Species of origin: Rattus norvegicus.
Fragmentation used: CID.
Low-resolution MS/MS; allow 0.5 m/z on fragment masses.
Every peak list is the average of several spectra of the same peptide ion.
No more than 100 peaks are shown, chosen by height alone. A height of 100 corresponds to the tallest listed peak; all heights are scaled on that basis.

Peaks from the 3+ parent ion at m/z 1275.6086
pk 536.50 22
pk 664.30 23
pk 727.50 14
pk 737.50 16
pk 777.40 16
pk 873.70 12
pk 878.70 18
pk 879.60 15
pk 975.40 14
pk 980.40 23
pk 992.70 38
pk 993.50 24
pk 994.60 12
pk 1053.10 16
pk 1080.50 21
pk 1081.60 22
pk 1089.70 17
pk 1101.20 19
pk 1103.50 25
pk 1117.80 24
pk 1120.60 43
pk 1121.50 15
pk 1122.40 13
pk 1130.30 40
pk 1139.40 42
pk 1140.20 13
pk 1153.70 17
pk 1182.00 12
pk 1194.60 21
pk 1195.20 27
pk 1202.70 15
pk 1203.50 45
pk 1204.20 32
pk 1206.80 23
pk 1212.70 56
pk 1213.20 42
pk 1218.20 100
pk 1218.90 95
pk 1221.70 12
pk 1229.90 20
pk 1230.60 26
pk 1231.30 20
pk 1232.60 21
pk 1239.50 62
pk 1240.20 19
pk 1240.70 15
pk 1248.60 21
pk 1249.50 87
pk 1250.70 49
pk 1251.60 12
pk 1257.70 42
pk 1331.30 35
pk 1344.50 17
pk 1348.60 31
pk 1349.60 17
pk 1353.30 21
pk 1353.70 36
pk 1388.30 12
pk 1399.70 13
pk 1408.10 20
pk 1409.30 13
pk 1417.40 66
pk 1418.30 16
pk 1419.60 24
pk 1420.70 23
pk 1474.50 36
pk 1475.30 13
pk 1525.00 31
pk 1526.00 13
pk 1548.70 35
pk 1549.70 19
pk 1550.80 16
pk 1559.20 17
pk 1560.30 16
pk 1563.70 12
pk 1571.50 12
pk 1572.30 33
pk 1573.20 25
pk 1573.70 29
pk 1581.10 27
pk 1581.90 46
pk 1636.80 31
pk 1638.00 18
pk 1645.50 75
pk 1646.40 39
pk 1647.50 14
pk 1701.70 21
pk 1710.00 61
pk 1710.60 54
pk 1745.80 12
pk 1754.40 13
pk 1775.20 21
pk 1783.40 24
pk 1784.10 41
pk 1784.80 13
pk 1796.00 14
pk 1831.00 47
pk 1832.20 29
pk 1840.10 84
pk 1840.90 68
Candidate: ATPPQIVNGDHYC(cam)GDYELFVEAVEQNTLQEFLK (prob. 99%)
Modified residues: carbamidomethylation on C13 | Monoisotopic mass: 3823.8040 Da | Intensity explained: 46% | Order taken from the database: A1-T2, Q5-C13, G14-F19, N26-T27
Fragment annotation:
y5	664.30
y6	777.40
y8	992.70
y9	1120.60
y10	1249.50
y11	1348.60
y12	1419.60
y13	1548.70
y29^3	1153.70
y31^3	1218.20
b13^2	727.50
b19^2	1089.70
b20^2	1139.40
b21^2	1203.50
b22^2	1239.50
b24^2	1353.30
b25^2	1417.40
b27^2	1525.00
b28^2	1581.10
b29^2	1645.50
b30^2	1710.00
b31^2	1783.40
b32^2	1840.10
y9-NH3	1103.50
y10-NH3	1232.60
b19-H2O^2	1080.50
b21-H2O^2	1194.60
b28-H2O^2	1572.30
b32-H2O^2	1831.00
b10-H2O or y8-NH3	975.40
y24^2 or b26^2	1474.50
y9+i	1121.50
y10+i	1250.70
y11+i	1349.60
y12+i	1420.70
y13+i	1549.70